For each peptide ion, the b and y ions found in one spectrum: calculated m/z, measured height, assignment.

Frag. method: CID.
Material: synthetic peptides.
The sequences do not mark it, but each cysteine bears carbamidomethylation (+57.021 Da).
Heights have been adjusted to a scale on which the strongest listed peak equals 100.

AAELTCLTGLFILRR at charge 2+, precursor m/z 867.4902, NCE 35
272.124|2 = b3
331.220|1 = y2
385.208|3 = b4
444.304|2 = y3
486.256|3 = b5
488.309|3 = y8++
544.851|4 = y9++
557.388|2 = y4
624.866|8 = y10++
646.286|4 = b6
675.390|7 = y11++
704.457|5 = y5
731.932|100 = y12++
759.371|3 = b7
780.434|2 = b14++
796.453|11 = y13++
817.541|4 = y6
831.972|4 = y14++
860.418|1 = b8
874.562|2 = y7
917.440|2 = b9
975.610|4 = y8
1030.524|3 = b10
1088.694|5 = y9
1177.592|2 = b11
1248.724|2 = y10
1290.676|3 = b12
1349.772|2 = y11
1462.856|2 = y12
1559.861|20 = b14

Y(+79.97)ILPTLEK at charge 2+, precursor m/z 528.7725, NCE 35
276.155|1 = y2
357.121|43 = b2
470.205|45 = b3
490.287|1 = y4
587.340|100 = y5
700.424|67 = y6
781.390|2 = b6
910.432|5 = b7

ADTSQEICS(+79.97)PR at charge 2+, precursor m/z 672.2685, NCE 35
272.172|47 = y2
288.119|10 = b3
375.151|4 = b4
421.167|3 = y6++
439.170|76 = y3
485.197|28 = y7++
503.210|28 = b5
528.713|14 = y8++
579.236|58 = y9++
599.201|100 = y4
632.252|62 = b6
636.750|15 = y10++
712.285|76 = y5
745.336|59 = b7
841.327|64 = y6
905.367|42 = b8
969.386|8 = y7
1056.418|18 = y8
1072.365|4 = b9
1157.466|3 = y9
1169.418|3 = b10

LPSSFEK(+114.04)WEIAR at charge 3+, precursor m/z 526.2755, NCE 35
175.119|2 = y1
211.144|5 = b2
246.156|6 = y2
298.176|1 = b3
337.685|5 = y5++
359.240|21 = y3
452.232|7 = b7++
458.754|16 = y6++
488.283|100 = y4
532.277|3 = b5
545.272|9 = b8++
596.809|4 = y8++
609.793|11 = b9++
640.325|4 = y9++
661.319|10 = b6
666.335|6 = b10++
674.362|27 = y5
683.841|40 = y10++
701.854|1 = b11++
732.367|31 = y11++
903.457|4 = b7
916.500|1 = y6

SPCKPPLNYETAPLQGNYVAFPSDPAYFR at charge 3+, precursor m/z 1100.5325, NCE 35
345.123|1 = b3
473.218|5 = b4
476.730|1 = y8++
485.251|1 = y3
550.264|2 = y9++
585.783|1 = y10++
635.317|2 = y11++
644.306|1 = b11++
653.341|52 = y5
768.367|2 = y6
773.870|1 = y13++
780.407|2 = b7
848.922|3 = b15++
855.400|3 = y7
866.410|3 = y15++
877.433|2 = b16++
894.450|2 = b8
922.952|1 = y16++
934.454|5 = b17++
952.452|100 = y8
971.478|28 = y17++
1006.997|4 = y18++
1015.986|7 = b18++
1057.514|14 = b9
1065.520|16 = b19++
1122.042|1 = y20++
1170.558|40 = y10
1174.573|35 = b21++
1186.556|3 = b10
1203.574|2 = y21++
1260.595|2 = y22++
1269.626|18 = y11
1287.604|3 = b11
1324.129|19 = b24++
1358.641|20 = b12
1408.173|2 = b26++
1414.190|7 = y25++
1432.690|3 = y12
1478.237|4 = y26++
1489.705|2 = b27++
1546.733|3 = y13
1558.253|2 = y27++
1563.239|2 = b28++
1568.778|2 = b14
1603.754|5 = y14
1731.812|2 = y15
1941.949|2 = y17

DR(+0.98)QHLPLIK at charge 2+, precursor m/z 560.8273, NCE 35
260.197|10 = y2
273.119|6 = b2
360.742|3 = y6++
373.281|3 = y3
401.178|5 = b3
424.771|37 = y7++
431.233|5 = b7++
470.334|98 = y4
487.775|5 = b8++
503.314|40 = y8++
538.237|16 = b4
583.418|28 = y5
651.321|51 = b5
720.477|44 = y6
748.374|2 = b6
848.535|100 = y7
861.458|18 = b7
974.542|45 = b8

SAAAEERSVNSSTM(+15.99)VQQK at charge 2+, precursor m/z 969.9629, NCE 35
502.298|25 = y4
715.337|50 = b7
755.370|50 = y13++
855.410|25 = y15++
890.928|25 = y16++
896.910|25 = b17++
901.437|100 = b9
924.445|50 = y8
926.447|50 = y17++
1015.480|75 = b10
1038.488|25 = y9
1102.512|50 = b11
1189.544|50 = b12
1290.592|50 = b13
1437.627|25 = b14
1536.696|75 = b15
1664.754|50 = b16

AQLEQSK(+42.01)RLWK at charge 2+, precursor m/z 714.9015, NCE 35
200.103|2 = b2
313.187|13 = b3
333.192|25 = y2
386.745|3 = y5++
414.217|6 = b7++
430.261|2 = y6++
442.230|10 = b4
446.276|11 = y3
492.267|27 = b8++
494.290|7 = y7++
548.809|18 = b9++
558.812|58 = y8++
570.288|4 = b5
602.377|26 = y4
615.354|72 = y9++
641.849|35 = b10++
657.320|3 = b6
679.383|12 = y10++
772.483|15 = y5
827.426|4 = b7
859.515|43 = y6
983.527|35 = b8
987.573|53 = y7
1096.611|100 = b9
1116.616|37 = y8
1229.700|35 = y9
1282.690|89 = b10

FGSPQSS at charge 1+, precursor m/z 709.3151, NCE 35
292.129|3 = b3
321.140|3 = y3
389.182|2 = b4
418.193|100 = y4
505.225|26 = y5
517.241|30 = b5
604.273|40 = b6

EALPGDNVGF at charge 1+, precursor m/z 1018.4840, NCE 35
583.272|1 = b6
697.315|2 = b7
705.320|100 = y7
796.384|17 = b8
818.404|19 = y8
853.405|5 = b9

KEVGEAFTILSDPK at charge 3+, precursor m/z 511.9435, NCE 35
147.113|2 = y1
244.166|57 = y2
258.145|2 = b2
280.158|4 = y5++
307.661|2 = b6++
336.700|12 = y6++
357.213|5 = b3
359.193|26 = y3
381.195|9 = b7++
387.224|15 = y7++
414.235|2 = b4
431.719|26 = b8++
446.225|100 = y4
460.758|7 = y8++
488.261|59 = b9++
496.277|14 = y9++
543.277|11 = b5
544.803|33 = b10++
559.309|69 = y5
560.798|25 = y10++
588.319|54 = b11++
589.309|18 = y11++
614.314|11 = b6
638.843|30 = y12++
645.832|20 = b12++
672.393|30 = y6
694.359|11 = b13++
703.364|19 = y13++
761.383|13 = b7
773.440|7 = y7
862.430|12 = b8
975.515|8 = b9

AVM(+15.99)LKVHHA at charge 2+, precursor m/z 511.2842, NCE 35
171.113|4 = b2
227.114|34 = y2
318.148|29 = b3
352.714|1 = y6++
364.173|15 = y3
398.231|4 = b7++
426.231|100 = y7++
431.232|16 = b4
463.241|41 = y4
466.760|85 = b8++
475.766|74 = y8++
559.327|6 = b5
591.336|22 = y5
658.396|19 = b6
704.420|26 = y6
795.455|58 = b7
851.456|18 = y7

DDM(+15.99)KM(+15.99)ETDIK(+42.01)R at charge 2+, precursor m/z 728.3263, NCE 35
327.117|1 = b5++
345.224|25 = y2
378.097|6 = b3
391.638|1 = b6++
442.162|8 = b7++
458.309|41 = y3
499.676|5 = b8++
506.192|8 = b4
539.782|17 = y8++
556.218|3 = b9++
573.336|9 = y4
613.299|100 = y9++
641.271|5 = b10++
653.227|13 = b5
670.813|53 = y10++
674.383|29 = y5
782.270|4 = b6
803.426|25 = y6
883.317|4 = b7
950.461|28 = y7
998.344|23 = b8
1078.556|5 = y8
1111.428|1 = b9
1281.534|4 = b10

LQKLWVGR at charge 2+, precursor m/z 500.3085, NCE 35
175.119|5 = y1
232.140|7 = y2
242.150|38 = b2
259.148|3 = y4++
315.690|2 = y5++
331.209|13 = y3
335.208|2 = b5++
370.245|12 = b3
379.737|52 = y6++
413.253|2 = b7++
443.767|11 = y7++
483.329|100 = b4
517.288|65 = y4
630.372|97 = y5
669.408|8 = b5
758.467|100 = y6
768.477|7 = b6
825.498|3 = b7
886.526|4 = y7